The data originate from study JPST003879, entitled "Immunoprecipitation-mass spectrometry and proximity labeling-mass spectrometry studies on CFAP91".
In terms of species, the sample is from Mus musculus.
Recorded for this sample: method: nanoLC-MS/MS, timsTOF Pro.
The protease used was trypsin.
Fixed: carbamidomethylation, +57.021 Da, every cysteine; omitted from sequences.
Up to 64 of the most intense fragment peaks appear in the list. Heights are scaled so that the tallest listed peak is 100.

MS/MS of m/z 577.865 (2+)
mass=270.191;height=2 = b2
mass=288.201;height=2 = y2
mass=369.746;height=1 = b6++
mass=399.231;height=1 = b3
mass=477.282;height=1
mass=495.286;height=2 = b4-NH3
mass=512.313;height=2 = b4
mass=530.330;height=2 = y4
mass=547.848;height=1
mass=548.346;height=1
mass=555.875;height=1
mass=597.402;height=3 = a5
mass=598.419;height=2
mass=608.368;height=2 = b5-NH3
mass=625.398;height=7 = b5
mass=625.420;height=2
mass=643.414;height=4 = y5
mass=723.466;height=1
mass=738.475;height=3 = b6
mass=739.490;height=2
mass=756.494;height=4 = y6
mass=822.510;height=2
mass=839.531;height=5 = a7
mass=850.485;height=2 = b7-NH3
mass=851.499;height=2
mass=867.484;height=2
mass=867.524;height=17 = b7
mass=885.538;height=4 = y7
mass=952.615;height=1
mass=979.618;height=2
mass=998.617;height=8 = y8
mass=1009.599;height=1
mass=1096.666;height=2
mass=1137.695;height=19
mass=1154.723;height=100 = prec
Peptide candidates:
  RLELILELR	high
Mods: none
Formula: C52H95N15O14
Bond coverage: 7 of 8
Protein: Cilia- and flagella-associated protein 91 (Cfap91, Q8BRC6)
Taxon: Mus musculus
Precursor neutral mass: 1153.715 Da
Order taken from the database: L8-R9